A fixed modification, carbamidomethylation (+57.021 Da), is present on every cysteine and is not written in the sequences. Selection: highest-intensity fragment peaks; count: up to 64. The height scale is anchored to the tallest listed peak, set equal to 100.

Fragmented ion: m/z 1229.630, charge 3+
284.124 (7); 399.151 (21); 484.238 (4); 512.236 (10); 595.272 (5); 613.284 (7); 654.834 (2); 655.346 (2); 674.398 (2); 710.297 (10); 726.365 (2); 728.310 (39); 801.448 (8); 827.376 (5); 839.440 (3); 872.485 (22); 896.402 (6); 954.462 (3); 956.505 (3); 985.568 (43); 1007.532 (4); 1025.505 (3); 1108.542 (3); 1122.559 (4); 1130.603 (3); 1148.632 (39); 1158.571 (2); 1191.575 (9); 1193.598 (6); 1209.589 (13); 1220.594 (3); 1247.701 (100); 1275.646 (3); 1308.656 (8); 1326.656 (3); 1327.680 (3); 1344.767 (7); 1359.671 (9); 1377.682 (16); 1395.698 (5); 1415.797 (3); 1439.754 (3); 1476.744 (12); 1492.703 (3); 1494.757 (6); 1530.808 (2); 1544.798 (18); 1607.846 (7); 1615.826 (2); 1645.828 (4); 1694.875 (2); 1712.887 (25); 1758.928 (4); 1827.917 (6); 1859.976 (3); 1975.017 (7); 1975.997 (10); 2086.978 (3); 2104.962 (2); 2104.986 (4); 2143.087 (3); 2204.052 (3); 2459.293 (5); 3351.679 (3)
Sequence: KGSITSVQAIYVPADDLTDPAPATTFAHLDATTVLS, probability 0.90
Formula: C164H260N40O56 | Monoisotopic mass: 3685.8727 Da | Matched intensity: 60% | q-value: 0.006 | Termini: one end was not made by the enzyme | Order not shown by the fragments: K1-Q8, P13-A14, P22-T24, T25-A27, H28-S36
Marked peaks: 284.124 [PAD internal], 399.151 [PADD internal], 512.236 [PADDL internal], 613.284 [PADDLT internal], 801.448 [b8+], 872.485 [b9+], 956.505 [y9+], 985.568 [b10+], 1148.632 [b11+], 1220.594 [y24++], 1247.701 [b12+], 1275.646 [y12+], 1415.797 [b14+], 1530.808 [b15+], 1544.798 [y15+], 1615.826 [y16+], 1645.828 [b16+], 1694.875 [y17-H2O+], 1712.887 [y17+], 1758.928 [b17+], 1827.917 [y18+], 1859.976 [b18+], 1975.017 [b19+], 2143.087 [b21+], 3351.679 [b33-H2O+]

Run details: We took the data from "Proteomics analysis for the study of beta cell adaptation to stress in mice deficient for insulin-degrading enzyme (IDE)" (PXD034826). The sample originates from Mus musculus. The sample: strain: NOD; material: pancreatic islets. The digesting enzyme was trypsin. Instrument used: timsTOF. Processing: isotope clusters collapsed and converted to charge 1; other peaks left as measured.